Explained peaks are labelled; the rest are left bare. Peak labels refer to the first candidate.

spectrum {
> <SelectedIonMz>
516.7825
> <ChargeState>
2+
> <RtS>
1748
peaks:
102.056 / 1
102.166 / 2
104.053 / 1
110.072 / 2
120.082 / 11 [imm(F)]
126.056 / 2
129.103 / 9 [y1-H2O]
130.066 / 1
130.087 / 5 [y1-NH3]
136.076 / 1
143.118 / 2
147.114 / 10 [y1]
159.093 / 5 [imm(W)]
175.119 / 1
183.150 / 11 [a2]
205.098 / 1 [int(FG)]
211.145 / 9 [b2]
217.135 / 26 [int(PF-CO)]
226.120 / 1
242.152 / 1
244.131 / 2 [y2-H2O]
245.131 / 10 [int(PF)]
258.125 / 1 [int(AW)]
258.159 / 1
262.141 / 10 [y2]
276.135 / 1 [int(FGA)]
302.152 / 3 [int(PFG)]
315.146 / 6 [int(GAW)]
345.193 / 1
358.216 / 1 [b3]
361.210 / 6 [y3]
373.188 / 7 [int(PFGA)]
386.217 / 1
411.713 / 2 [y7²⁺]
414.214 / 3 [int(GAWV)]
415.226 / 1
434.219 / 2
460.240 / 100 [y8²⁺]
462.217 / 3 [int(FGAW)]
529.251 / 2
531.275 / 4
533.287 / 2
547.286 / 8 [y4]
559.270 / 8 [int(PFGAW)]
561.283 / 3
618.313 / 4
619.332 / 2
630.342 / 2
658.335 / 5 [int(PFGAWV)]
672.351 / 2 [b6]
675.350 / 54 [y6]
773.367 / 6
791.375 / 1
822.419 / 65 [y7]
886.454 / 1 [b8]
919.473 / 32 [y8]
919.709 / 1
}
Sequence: IPFGAWVDK - 99%
PTMs: none | Theoretical neutral mass: 1031.5440 Da | Share of listed intensity explained: 89% | Bonds covered: 7 of 8 | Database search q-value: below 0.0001 | Measured neutral mass: 1031.550 Da | Order not fixed by the main ion series: G4-A5

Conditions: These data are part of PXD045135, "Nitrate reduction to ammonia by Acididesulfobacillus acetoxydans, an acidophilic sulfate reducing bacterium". The specimen is from Acididesulfobacillus acetoxydans. Sample details: strain: DSM 29876; material: cells; medium: anoxic basal medium with glycerol and yeast extract; time: mid-exponential phase; treatment: nitrate as electron acceptor (20 mM nitrate). Digest: trypsin. The peptide ions were fragmented by HCD; the mass spectrometer was Orbitrap Exploris 480.